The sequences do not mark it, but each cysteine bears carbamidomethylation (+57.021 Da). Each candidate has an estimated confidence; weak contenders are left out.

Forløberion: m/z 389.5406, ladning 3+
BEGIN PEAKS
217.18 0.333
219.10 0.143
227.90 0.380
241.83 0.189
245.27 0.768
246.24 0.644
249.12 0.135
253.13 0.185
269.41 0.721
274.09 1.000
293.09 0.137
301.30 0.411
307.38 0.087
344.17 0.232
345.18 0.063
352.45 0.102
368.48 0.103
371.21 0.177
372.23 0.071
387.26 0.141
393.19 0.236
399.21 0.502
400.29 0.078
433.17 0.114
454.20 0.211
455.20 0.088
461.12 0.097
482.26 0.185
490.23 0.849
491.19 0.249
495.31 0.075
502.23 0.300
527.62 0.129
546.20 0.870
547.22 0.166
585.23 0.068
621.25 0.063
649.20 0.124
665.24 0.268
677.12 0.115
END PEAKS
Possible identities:
#1 LREM[Oxidation]MPFVK 95%
Modified residues: oxidation on M4
Chemical formula: C52H87N13O13S2
Precursor error: +1.0 ppm
Backbone bonds with an ion: 5 of 8
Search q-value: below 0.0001
From protein: Ketol-acid reductoisomerase (NADP(+)) (ilvC, P37253)
Species: Bacillus subtilis
Residues whose order the peaks leave open: L1-E3, V8-K9
Labelled peaks:
393.19 y3
490.23 y4
621.25 y5
399.21 b3
546.20 b4
274.09 b4^2+
461.12 b7^2+
253.13 b2-NH3
371.21 a3
400.29 b3 iso1
491.19 y4 iso1
547.22 b4 iso1

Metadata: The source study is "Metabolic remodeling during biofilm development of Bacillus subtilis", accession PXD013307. The sample was taken from Bacillus subtilis subsp. subtilis NCIB 3610 = ATCC 6051 = DSM 10. Experimental condition: strain: NCIB 3610; material: pellicle biofilm cells; time: 28 h. Digested with trypsin. MS/MS fragmentation: HCD. Fragment tolerance: 0.5 m/z.